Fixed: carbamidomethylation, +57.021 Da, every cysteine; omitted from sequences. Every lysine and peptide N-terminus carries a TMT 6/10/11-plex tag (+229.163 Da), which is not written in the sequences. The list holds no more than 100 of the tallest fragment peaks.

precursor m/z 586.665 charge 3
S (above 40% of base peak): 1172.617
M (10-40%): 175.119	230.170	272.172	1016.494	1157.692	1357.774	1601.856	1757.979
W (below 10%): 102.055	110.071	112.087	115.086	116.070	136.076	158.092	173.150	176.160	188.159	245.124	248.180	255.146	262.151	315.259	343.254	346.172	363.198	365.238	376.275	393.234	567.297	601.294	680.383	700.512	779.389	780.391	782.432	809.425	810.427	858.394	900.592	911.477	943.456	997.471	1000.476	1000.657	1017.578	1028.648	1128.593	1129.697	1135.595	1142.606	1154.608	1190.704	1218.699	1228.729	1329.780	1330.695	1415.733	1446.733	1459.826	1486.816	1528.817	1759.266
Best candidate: LKAEQEAEEPR - 99%
Matched intensity: 39%
Bond coverage: 9 of 10
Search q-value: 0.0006
Precursor neutral mass: 1756.973 Da
Peak labels: y1 = 175.119, y2 = 272.172, y5 = 601.294, y7 = 858.394, y10 = 1415.733, b1 = 343.254, b2 = 700.512, b4 = 900.592, b5 = 1028.648, b6 = 1157.692, b7 = 1228.729, b8 = 1357.774, b9 = 1486.816, y1-NH3 = 158.092, y2-NH3 = 255.146, a1 = 315.259, a5 = 1000.657, a6 = 1129.697, a8 = 1329.780, parent = 1757.979, imm. E = 102.055, imm. R-NH3 = 112.087, cleaved tag = 230.170

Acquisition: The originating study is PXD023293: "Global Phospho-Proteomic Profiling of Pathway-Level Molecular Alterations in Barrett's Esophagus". The specimen is from Homo sapiens. The sample: material: esophageal biopsy; multiplexed: Barrett's esophagus, paired adjacent normal and non-Barrett's control biopsies. Protease used: trypsin. For these measurements the instrument was Q Exactive HF-X. Processing: isotope clusters collapsed and converted to charge 1; other peaks left as measured.